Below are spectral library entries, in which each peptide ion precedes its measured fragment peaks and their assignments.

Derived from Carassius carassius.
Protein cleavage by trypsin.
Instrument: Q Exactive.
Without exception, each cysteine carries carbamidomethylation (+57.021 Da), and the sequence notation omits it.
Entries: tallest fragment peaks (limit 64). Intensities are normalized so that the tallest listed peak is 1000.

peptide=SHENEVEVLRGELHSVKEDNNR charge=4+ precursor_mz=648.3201
#1 {162.392, 13}
#2 {175.119, 12} [y1]
#3 {197.104, 14} [a2]
#4 {208.072, 29}
#5 {225.098, 148} [b2]
#6 {354.140, 47} [b3]
#7 {403.204, 42} [y3]
#8 {418.632, 11}
#9 {546.785, 12}
#10 {566.946, 31}
#11 {569.023, 10}
#12 {572.941, 11} [b15+++]
#13 {589.319, 10} [y15+++]
#14 {593.770, 29}
#15 {594.290, 14}
#16 {597.225, 11} [b5]
#17 {606.307, 12} [y10++]
#18 {622.311, 14}
#19 {626.561, 17} [y21++++]
#20 {632.321, 13} [y16+++]
#21 {635.059, 13}
#22 {639.815, 28}
#23 {640.064, 13}
#24 {693.390, 12}
#25 {730.364, 11}
#26 {737.869, 10} [b13-H2O++]
#27 {746.864, 39} [b13++]
#28 {747.378, 39}
#29 {775.368, 152} [y6]
#30 {789.397, 20} [y20+++]
#31 {828.485, 23}
#32 {874.434, 46} [y7]
#33 {947.990, 30} [y16++]
#34 {961.467, 104} [y8]
#35 {1072.549, 25}
#36 {1160.402, 22}
#37 {1191.689, 12}
#38 {1286.629, 11}
#39 {1302.601, 35}
#40 {1379.648, 56} [b12]
#41 {1389.631, 150}
#42 {1552.694, 113}
#43 {1629.784, 53} [b14]
#44 {1972.058, 15}
#45 {1994.015, 33} [y17]
#46 {2237.124, 127} [y19]
#47 {2348.150, 207} [y20-H2O]
#48 {2366.154, 476} [y20]
#49 {2503.222, 222} [y21]
#50 {2572.241, 282}
#51 {2590.262, 1000} [precursor]
Probability correct: 99%

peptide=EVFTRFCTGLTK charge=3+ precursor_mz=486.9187
#1 {162.626, 23}
#2 {162.638, 26}
#3 {162.686, 19}
#4 {179.661, 13}
#5 {183.100, 14}
#6 {183.113, 183}
#7 {196.441, 17}
#8 {201.124, 136} [a2]
#9 {209.975, 20}
#10 {228.622, 17}
#11 {230.148, 23} [y2-H2O]
#12 {248.162, 62} [y2]
#13 {301.141, 32}
#14 {326.161, 20}
#15 {344.177, 44}
#16 {393.691, 34}
#17 {411.216, 22}
#18 {415.236, 35}
#19 {418.806, 27}
#20 {418.853, 35}
#21 {433.203, 89}
#22 {491.759, 100} [y8++]
#23 {519.314, 44} [y5]
#24 {547.065, 37}
#25 {560.287, 29}
#26 {615.325, 36} [b5-H2O]
#27 {650.533, 112}
#28 {665.344, 30} [y11++]
#29 {798.310, 31}
#30 {870.384, 58}
#31 {983.460, 37}
#32 {1083.558, 410} [y9]
#33 {1230.629, 1000} [y10]
#34 {1319.760, 46}
Probability correct: 99%

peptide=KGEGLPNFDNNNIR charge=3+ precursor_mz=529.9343
#1 {157.808, 39}
#2 {158.093, 48} [y1-NH3]
#3 {159.653, 35}
#4 {162.616, 97}
#5 {162.667, 37}
#6 {175.119, 235} [y1]
#7 {186.124, 42} [b2]
#8 {195.088, 50}
#9 {212.103, 111} [int. PN]
#10 {226.118, 38}
#11 {228.132, 55} [int. NI]
#12 {239.113, 66}
#13 {243.231, 39}
#14 {244.093, 59} [int. GEG]
#15 {288.203, 64} [y2]
#16 {314.149, 122}
#17 {330.913, 58}
#18 {357.175, 81} [int. GEGL]
#19 {402.244, 82} [y3]
#20 {413.266, 72}
#21 {418.812, 87}
#22 {456.533, 55}
#23 {457.278, 114} [a5]
#24 {459.264, 56}
#25 {465.019, 247}
#26 {465.270, 42}
#27 {466.236, 72}
#28 {467.260, 85} [b5-H2O]
#29 {485.271, 1000} [b5]
#30 {516.212, 60}
#31 {516.286, 254} [y4]
#32 {547.032, 63}
#33 {555.601, 68}
#34 {558.824, 64}
#35 {579.324, 114}
#36 {613.307, 119} [y5-NH3]
#37 {630.333, 840} [y5]
#38 {650.498, 226}
#39 {663.342, 128}
#40 {679.334, 100} [b7-NH3]
#41 {696.368, 885} [b7]
#42 {728.330, 231} [y6-NH3]
#43 {745.362, 730} [y6]
#44 {758.209, 89}
#45 {892.420, 333} [y7]
#46 {928.533, 239}
#47 {1478.330, 104}
Probability correct: 99%